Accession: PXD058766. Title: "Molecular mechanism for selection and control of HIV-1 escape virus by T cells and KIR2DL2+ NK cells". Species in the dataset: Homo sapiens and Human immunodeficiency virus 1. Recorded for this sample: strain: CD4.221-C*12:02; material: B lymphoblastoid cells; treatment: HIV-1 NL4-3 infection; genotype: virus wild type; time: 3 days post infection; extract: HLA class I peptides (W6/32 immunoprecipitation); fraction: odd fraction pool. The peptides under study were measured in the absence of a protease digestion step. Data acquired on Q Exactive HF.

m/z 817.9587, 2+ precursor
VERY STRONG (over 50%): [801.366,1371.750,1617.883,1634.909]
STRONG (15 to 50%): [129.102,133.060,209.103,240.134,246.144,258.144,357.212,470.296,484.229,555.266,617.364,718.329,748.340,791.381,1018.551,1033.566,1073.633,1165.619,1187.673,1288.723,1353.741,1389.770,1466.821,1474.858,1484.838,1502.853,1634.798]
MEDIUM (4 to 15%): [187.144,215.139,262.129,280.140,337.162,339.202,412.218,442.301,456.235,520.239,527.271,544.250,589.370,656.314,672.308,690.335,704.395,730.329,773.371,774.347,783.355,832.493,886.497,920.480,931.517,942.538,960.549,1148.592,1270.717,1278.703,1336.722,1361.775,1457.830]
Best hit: KEVIFSKQLNTTIN
Confidence: near certain, 99%
Mods: none; Elemental formula: C73H123N19O23; Calculated monoisotopic mass: 1633.9039 Da; Precursor error: -0.7 ppm; Matched intensity: 53%; Bonds covered: 12 of 13; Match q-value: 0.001; Protein: Myb/SANT-like DNA-binding domain-containing protein 4 (MSANTD4, Q8NCY6); Neutral mass: 1633.903 Da; Order not fixed by the main ion series: K1-E2
Interpreted peaks: {"133.060": "y1+", "187.144": "int. TI-CO", "215.139": "int. TI", "240.134": "b2-H2O+", "246.144": "y2+", "258.144": "b2+", "339.202": "b3-H2O+", "357.212": "b3+", "442.301": "a4+", "470.296": "b4+", "589.370": "a5+", "617.364": "b5+", "704.395": "b6+", "832.493": "b7+", "931.517": "y8+", "942.538": "b8-H2O+", "960.549": "b8+", "1018.551": "y9+", "1073.633": "b9+", "1148.592": "y10-NH3+", "1165.619": "y10+", "1187.673": "b10+", "1270.717": "b11-H2O+", "1278.703": "y11+", "1288.723": "b11+", "1361.775": "a12+", "1371.750": "b12-H2O+", "1389.770": "b12+", "1474.858": "a13+", "1484.838": "b13-H2O+", "1502.853": "b13+", "1634.909": "parent+"}